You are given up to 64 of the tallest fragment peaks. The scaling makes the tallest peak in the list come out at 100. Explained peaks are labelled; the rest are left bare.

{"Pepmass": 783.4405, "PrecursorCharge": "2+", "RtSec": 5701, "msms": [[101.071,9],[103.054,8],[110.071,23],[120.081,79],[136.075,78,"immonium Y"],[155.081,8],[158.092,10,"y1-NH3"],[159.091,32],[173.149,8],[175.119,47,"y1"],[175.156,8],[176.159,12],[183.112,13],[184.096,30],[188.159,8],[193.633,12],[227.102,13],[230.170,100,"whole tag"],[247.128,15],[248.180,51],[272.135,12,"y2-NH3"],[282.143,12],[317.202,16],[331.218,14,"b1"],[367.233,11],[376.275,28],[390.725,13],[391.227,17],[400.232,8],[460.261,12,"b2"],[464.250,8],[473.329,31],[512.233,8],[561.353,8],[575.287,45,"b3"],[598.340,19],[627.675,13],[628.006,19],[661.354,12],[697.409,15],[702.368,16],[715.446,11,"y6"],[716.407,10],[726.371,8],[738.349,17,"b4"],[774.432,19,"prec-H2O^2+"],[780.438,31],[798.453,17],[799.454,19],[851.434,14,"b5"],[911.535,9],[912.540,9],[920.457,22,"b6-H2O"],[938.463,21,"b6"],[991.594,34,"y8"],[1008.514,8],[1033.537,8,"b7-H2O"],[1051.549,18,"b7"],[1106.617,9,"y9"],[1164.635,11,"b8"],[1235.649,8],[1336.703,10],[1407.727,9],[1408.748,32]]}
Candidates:
1. (+229.16)-TEDYLSLILNR: near certain
Modified residues: a TMT 6/10/11-plex tag on the N-terminus
Chemical formula: C67[13C]4H117N16[15N]O22
Matched intensity: 40%
Bond coverage: 9 of 10
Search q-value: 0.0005
Protein's organism: Bos taurus
Observed mass: 1564.866 Da
Cleavage: one end was not made by the enzyme
Residues the ladder does not order: L9-N10

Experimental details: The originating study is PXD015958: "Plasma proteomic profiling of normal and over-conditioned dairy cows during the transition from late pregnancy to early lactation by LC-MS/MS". The origin of the sample is Bos taurus. The study asks how the plasma proteome of dairy cows changes during the transition from late pregnancy to early lactation, and whether it differs between over-conditioned (high body condition score) and normal cows. Plasma from 5 cows per group at days -49, +7 and +21 relative to calving was measured by TMT 10plex quantitative proteomics, with a pooled internal standard in each plex. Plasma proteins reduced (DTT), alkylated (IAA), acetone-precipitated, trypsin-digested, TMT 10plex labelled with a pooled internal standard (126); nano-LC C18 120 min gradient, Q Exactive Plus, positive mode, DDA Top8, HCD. Digestion: trypsin. Mass spectrometer: Q Exactive Plus.